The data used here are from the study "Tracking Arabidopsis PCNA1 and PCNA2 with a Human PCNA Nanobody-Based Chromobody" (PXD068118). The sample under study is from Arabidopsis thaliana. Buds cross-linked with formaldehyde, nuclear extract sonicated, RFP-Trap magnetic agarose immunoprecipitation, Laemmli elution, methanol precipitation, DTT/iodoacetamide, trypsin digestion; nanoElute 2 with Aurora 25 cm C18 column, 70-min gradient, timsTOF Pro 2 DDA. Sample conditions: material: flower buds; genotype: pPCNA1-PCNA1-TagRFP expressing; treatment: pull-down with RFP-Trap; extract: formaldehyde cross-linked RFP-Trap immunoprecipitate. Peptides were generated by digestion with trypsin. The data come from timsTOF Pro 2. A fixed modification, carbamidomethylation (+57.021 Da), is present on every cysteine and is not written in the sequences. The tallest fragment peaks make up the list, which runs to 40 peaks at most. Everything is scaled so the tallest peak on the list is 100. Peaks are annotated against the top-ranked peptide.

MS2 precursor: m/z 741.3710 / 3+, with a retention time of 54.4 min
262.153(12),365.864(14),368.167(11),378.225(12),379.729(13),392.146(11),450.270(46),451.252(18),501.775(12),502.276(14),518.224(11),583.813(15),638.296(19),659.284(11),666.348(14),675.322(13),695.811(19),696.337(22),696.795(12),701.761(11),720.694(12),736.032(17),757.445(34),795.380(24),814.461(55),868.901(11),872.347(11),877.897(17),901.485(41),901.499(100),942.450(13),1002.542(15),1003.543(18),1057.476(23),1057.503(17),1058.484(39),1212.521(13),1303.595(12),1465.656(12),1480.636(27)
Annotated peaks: 757.45 (y7+), 814.46 (y8+ +G), 901.50 (y9+ +S), 451.25 (y9++), 1002.54 (y10+ +T), 501.78 (y10++), 450.27 (b4+), 666.35 (b6+ +SE), 795.38 (b7+ +E), 942.45 (b8+ +F), 1057.48 (b9+ +D), 1465.66 (b13+), 877.90 (y16-H2O++), 1303.60 (b11-H2O+), 695.81 (b12-H2O++), 392.15 (int(EFD)), 502.28 (y10++ iso1), 1003.54 (y10+ iso1)
Shortlist:
1) [Gln->pyro-Glu]-QKPISEEFDYTSGPTIEVAK [0.90]
Mods: cyclisation to pyroglutamate on the N-terminus
Precursor mass error: +5.5 ppm
Share of listed intensity explained: 56%
Observed mass: 2221.091 Da